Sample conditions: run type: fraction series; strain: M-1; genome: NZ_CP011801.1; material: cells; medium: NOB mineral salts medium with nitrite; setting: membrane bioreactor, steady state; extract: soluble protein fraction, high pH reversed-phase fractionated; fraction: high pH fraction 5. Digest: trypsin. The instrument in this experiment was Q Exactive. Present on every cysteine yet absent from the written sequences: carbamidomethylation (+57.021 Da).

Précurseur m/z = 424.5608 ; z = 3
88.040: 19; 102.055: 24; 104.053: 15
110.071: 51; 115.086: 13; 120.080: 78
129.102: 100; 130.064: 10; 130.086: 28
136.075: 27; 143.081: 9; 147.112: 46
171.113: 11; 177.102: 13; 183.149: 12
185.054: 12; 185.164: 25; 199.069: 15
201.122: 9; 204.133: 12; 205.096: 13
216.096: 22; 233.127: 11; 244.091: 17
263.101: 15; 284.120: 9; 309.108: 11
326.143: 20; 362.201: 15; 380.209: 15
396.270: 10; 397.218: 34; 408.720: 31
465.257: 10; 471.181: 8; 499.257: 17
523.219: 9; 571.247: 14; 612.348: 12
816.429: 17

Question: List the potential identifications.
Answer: NEVLGFLHSQK
Est. probability: 99%
Could also be: n/a

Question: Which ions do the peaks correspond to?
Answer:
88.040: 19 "?"; 102.055: 24 "immonium E"; 104.053: 15 "?"
110.071: 51 "immonium H"; 115.086: 13 "?"; 120.080: 78 "immonium F"
129.102: 100 "y1-H2O"; 130.064: 10 "?"; 130.086: 28 "y1-NH3"
136.075: 27 "?"; 143.081: 9 "?"; 147.112: 46 "y1"
171.113: 11 "internal LG"; 177.102: 13 "internal GF-CO"; 183.149: 12 "?"
185.054: 12 "?"; 185.164: 25 "?"; 199.069: 15 "?"
201.122: 9 "?"; 204.133: 12 "?"; 205.096: 13 "internal GF"
216.096: 22 "a2"; 233.127: 11 "?"; 244.091: 17 "b2"
263.101: 15 "?"; 284.120: 9 "?"; 309.108: 11 "?"
326.143: 20 "?"; 362.201: 15 "y3"; 380.209: 15 "y6++"
396.270: 10 "?"; 397.218: 34 "?"; 408.720: 31 "y7++"
465.257: 10 "y8++"; 471.181: 8 "?"; 499.257: 17 "y4"
523.219: 9 "?"; 571.247: 14 "?"; 612.348: 12 "y5"
816.429: 17 "y7"